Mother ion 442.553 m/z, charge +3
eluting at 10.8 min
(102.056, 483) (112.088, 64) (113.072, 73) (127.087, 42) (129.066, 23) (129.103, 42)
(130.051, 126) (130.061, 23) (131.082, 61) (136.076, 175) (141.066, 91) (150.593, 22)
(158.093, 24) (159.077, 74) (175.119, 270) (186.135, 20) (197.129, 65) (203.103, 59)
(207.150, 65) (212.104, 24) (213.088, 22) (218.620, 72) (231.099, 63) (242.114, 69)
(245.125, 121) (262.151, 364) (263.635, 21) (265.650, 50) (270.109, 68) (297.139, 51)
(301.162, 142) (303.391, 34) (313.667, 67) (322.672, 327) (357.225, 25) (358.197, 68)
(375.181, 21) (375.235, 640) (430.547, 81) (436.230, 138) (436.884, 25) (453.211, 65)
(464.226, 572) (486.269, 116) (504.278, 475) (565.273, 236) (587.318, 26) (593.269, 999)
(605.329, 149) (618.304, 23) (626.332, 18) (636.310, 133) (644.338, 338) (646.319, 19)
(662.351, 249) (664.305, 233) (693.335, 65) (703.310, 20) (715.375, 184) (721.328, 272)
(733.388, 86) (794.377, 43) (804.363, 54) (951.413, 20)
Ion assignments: 175.119 [y1 +R]; 262.151 [y2 +S]; 375.235 [y3 +I]; 504.278 [y4 +E]; 605.329 [y5 +T]; 662.351 [y6 +G]; 733.388 [y7 +A]; 301.162 [b2 +[Carbamidomethyl]-RS]; 464.226 [b3 +Y]; 593.269 [b4 +E]; 297.139 [b4^2]; 664.305 [b5 +A]; 721.328 [b6 +G]; 951.413 [b8 +TE]; 158.093 [y1-NH3]; 245.125 [y2-NH3]; 357.225 [y3-H2O]; 486.269 [y4-H2O]; 587.318 [y5-H2O]; 644.338 [y6-H2O]; 322.672 [y6-H2O^2]; 715.375 [y7-H2O]; 804.363 [b7-H2O]; 186.135 [a1]; 436.230 [a3]; 565.273 [a4]; 636.310 [a5]; 693.335 [a6]; 129.066 [internal AG]; 131.082 [internal GT-CO]; 141.066 [internal GT-H2O]; 159.077 [internal GT]; 203.103 [internal TE-CO]; 213.088 [internal TE-H2O]; 231.099 [internal TE]; 102.056 [immonium E]; 112.088 [immonium R-NH3]; 136.076 [immonium Y]
Candidate: [Carbamidomethyl]-RSYEAGTEISR, 0.75; alternatively something unlisted, 0.25

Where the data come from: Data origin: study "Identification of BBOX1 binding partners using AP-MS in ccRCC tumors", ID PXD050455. This one is from Homo sapiens. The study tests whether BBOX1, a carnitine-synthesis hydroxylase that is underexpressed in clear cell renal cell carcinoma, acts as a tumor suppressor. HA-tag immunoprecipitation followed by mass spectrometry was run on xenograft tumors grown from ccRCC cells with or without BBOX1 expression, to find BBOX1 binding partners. Experimental condition: material: cell-derived xenograft tumor; extract: HA-agarose immunoprecipitate, tryptic digest. The enzyme used for digestion was trypsin. Setup: Q Exactive HF, HCD.